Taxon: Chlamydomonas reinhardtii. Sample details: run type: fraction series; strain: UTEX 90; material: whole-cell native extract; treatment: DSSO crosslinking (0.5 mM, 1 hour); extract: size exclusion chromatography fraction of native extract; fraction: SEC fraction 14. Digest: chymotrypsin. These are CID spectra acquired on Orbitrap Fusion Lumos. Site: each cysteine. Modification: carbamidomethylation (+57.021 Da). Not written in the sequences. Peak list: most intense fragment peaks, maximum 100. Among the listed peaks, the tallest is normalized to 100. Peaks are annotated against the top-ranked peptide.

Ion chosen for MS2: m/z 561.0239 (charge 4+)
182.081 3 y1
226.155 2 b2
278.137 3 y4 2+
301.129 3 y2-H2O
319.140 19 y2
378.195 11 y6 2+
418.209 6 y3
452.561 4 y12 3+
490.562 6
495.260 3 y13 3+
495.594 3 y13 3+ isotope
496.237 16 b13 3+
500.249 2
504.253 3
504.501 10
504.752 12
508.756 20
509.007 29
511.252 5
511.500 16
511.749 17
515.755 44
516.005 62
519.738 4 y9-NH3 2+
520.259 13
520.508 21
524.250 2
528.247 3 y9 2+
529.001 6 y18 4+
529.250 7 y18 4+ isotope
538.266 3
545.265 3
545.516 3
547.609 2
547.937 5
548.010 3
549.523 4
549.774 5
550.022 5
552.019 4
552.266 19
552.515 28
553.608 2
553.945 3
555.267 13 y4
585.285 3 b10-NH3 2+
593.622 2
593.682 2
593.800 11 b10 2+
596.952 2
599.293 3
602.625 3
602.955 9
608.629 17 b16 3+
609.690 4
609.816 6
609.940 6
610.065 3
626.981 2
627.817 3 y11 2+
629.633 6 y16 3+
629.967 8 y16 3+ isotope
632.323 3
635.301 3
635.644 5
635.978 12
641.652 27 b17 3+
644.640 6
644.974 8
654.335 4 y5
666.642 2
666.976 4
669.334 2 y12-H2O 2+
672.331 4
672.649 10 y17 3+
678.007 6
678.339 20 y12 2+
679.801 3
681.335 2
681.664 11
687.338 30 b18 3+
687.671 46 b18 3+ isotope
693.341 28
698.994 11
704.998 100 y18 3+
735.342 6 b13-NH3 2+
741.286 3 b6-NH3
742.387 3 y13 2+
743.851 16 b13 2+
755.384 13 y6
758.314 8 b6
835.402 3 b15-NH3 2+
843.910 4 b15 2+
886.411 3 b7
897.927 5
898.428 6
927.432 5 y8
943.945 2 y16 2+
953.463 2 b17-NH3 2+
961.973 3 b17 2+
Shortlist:
* KPENCEKTAKQGDTVHVHY, probability 0.99
Elemental formula: C95H149N29O32S
Mass error: +0.9 ppm
Bonds covered: 14 of 18
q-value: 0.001
Source protein: peptidylprolyl isomerase (CHLRE_11g479050v5, A8J746)
Protein positions: 42-60
Protein's organism: Chlamydomonas reinhardtii
Precursor neutral mass: 2240.066 Da